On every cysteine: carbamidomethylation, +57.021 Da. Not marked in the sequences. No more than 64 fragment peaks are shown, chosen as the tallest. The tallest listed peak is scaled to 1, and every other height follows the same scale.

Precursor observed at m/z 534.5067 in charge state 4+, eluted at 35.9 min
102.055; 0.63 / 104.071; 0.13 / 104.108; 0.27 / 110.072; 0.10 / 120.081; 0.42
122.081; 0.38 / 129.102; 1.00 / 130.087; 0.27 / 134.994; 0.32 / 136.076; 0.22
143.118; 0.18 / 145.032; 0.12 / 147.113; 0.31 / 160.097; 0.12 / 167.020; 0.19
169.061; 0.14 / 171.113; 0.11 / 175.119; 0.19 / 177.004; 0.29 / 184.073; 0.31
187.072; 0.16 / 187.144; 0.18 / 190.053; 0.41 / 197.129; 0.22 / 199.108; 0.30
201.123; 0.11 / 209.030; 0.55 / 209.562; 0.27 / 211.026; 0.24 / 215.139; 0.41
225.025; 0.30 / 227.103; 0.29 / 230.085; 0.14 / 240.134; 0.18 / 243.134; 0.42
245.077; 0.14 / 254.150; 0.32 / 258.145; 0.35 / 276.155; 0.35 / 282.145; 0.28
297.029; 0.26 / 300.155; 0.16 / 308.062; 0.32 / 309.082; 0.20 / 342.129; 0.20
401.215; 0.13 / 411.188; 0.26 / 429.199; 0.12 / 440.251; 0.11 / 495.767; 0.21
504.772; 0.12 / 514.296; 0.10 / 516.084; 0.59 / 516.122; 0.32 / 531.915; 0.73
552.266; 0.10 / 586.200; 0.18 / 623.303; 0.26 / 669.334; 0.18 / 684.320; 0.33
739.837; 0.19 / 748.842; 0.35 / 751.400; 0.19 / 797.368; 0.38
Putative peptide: EGLELPEDEDEKKAFEEK (99%)
Modified residues: none; Mass error: +1.1 ppm; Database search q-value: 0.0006; Observed mass: 2133.998 Da; Stretches of unproven order: E1-G2, D8-D10, F15-E16
What each peak is: 129.10 y1-H2O+, 531.92 y13+++, 102.06 a1+, 120.08 imm F, 797.37 y13++, 258.15 y2-H2O+, 276.16 y2+, 748.84 y12++, 684.32 y11++, 147.11 y1+, 282.15 b3-H2O+, 130.09 y1-NH3+, 411.19 b4-H2O+, 623.30 y5+, 495.77 y8-H2O++, 342.13 PED internal, 751.40 y6+, 739.84 y12-H2O++, 586.20 PEDED internal, 300.16 b3+, 187.07 b2+, 169.06 b2-H2O+, 429.20 b4+, 504.77 y8++, 440.25 y7++, 552.27 y4+

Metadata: The sample was prepared from Macrostomum lignano. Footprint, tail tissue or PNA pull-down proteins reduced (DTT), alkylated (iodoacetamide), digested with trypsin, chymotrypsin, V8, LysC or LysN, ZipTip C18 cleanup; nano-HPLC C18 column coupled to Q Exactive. The sample: strain: DV1. The peptides come from proteins digested with trypsin. Spectra were acquired by HCD fragmentation; the instrument was Q Exactive.